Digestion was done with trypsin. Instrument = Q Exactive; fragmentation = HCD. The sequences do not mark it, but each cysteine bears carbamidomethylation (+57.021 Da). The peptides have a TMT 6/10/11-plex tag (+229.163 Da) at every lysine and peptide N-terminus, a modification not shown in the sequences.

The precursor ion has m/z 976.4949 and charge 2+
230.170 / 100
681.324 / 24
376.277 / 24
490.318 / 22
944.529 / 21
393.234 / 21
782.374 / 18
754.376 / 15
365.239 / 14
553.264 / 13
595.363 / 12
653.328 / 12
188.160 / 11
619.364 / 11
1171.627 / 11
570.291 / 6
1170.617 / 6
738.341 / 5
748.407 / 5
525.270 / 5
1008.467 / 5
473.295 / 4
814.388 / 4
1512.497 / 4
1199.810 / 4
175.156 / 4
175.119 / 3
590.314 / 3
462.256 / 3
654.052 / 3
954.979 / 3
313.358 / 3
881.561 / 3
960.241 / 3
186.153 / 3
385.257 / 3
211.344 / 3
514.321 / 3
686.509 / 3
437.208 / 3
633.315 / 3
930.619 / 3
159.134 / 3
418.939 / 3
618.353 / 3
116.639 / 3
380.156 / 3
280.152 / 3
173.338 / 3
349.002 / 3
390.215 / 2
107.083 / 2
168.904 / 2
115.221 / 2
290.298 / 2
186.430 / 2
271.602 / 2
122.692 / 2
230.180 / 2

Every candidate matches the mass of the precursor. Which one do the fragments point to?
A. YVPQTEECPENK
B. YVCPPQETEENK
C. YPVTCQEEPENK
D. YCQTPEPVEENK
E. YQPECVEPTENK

Which one? D, YCQTPEPVEENK. Matched b and y fragment ions: 4 for A, 5 for B, 4 for C, 11 for D and 5 for E.

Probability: 0.99
Identified fragments:
230.17 intact tag
365.24 a1
376.28 y1
393.23 b1
473.30 y2-NH3
490.32 y2
525.27 a2
553.26 b2
619.36 y3
653.33 a3
681.32 b3
748.41 y4
754.38 a4
782.37 b4
944.53 y6
1008.47 b6
1170.62 y8